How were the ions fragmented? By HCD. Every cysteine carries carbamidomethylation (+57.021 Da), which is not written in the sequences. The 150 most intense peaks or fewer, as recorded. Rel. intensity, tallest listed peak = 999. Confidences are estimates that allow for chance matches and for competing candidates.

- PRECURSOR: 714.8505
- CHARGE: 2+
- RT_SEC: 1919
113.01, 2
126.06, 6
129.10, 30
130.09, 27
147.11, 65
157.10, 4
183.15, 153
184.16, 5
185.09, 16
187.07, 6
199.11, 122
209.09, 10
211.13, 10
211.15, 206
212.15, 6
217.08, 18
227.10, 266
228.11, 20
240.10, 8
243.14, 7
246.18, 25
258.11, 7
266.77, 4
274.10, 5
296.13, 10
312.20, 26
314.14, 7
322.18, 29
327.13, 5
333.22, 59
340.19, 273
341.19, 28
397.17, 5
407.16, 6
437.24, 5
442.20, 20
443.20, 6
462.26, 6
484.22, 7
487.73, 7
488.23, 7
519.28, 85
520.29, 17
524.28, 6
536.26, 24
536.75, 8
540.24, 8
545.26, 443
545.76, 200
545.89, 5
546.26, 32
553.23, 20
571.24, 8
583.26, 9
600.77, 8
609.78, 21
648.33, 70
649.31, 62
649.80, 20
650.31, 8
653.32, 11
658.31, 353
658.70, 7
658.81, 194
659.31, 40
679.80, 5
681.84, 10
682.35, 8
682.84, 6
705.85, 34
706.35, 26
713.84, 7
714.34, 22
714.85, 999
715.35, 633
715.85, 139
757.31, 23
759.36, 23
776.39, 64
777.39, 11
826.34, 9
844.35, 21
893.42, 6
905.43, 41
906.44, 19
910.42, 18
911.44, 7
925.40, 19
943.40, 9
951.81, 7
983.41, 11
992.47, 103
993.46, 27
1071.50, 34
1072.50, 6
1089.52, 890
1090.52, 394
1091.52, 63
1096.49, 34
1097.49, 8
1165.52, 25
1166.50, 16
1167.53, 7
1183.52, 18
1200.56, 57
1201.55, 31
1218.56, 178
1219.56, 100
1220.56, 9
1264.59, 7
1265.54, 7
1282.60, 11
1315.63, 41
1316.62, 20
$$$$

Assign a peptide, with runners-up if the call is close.
LPEPSEQEGESVK
Conf.: 99%

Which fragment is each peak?
147.11 (y1) | 246.18 (y2) | 333.22 (y3) | 462.26 (y4) | 519.28 (y5) | 648.33 (y6) | 776.39 (y7) | 905.43 (y8) | 992.47 (y9) | 1089.52 (y10) | 545.26 (y10^2) | 1218.56 (y11) | 609.78 (y11^2) | 1315.63 (y12) | 658.31 (y12^2) | 211.15 (b2) | 340.19 (b3) | 524.28 (b5) | 653.32 (b6) | 910.42 (b8) | 1096.49 (b10) | 1183.52 (b11) | 1282.60 (b12) | 129.10 (y1-H2O) | 130.09 (y1-NH3) | 759.36 (y7-NH3) | 487.73 (y9-H2O^2) | 488.23 (y9-NH3^2) | 1071.50 (y10-H2O) | 536.26 (y10-H2O^2) | 536.75 (y10-NH3^2) | 1200.56 (y11-H2O) | 649.31 (y12-H2O^2) | 322.18 (b3-H2O) | 1165.52 (b11-H2O) | 1166.50 (b11-NH3) | 1264.59 (b12-H2O) | 183.15 (a2) | 312.20 (a3) | 705.85 (precursor-H2O^2) | 714.85 (precursor^2) | 157.10 (internal-PS-CO) | 185.09 (internal-PS) | 187.07 (internal-EG) | 199.11 (internal-PE-CO) | 209.09 (internal-PE-H2O) | 217.08 (internal-SE) | 227.10 (internal-PE) | 240.10 (internal-EQ-H2O) | 258.11 (internal-EQ) | 274.10 (internal-GES) | 296.13 (internal-EPS-H2O) | 314.14 (internal-EPS) | 442.20 (internal-PSEQ) | 540.24 (internal-PEPSE) | 571.24 (internal-PSEQE) | 184.16 (a2 M+1) | 212.15 (b2 M+1) | 228.11 (internal-PE M+1) | 341.19 (b3 M+1) | 443.20 (internal-PSEQ M+1) | 520.29 (y5 M+1) | 545.76 (y10^2 M+1) | 546.26 (y10^2 M+2) | 649.80 (y12-H2O^2 M+1) | 650.31 (y12-H2O^2 M+2) | 658.81 (y12^2 M+1) | 659.31 (y12^2 M+2) | 706.35 (precursor-H2O^2 M+1) | 715.35 (precursor^2 M+1) | 715.85 (precursor^2 M+2) | 777.39 (y7 M+1) | 993.46 (y9 M+1) | 1072.50 (y10-H2O M+1) | 1090.52 (y10 M+1) | 1091.52 (y10 M+2) | 1097.49 (b10 M+1) | 1201.55 (y11-H2O M+1) | 1219.56 (y11 M+1) | 1220.56 (y11 M+2) | 1316.62 (y12 M+1)

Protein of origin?
FLYWCH-type zinc finger-containing protein 1 (FLYWCH1, Q4VC44), residues 3 to 15 (shared; other genes: 1).

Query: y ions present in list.
y1, y2, y3, y4, y5, y6, y7, y8, y9, y10, y11 and y12.

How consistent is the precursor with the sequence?
The calculated m/z is 714.8463, so the error is +5.9 ppm.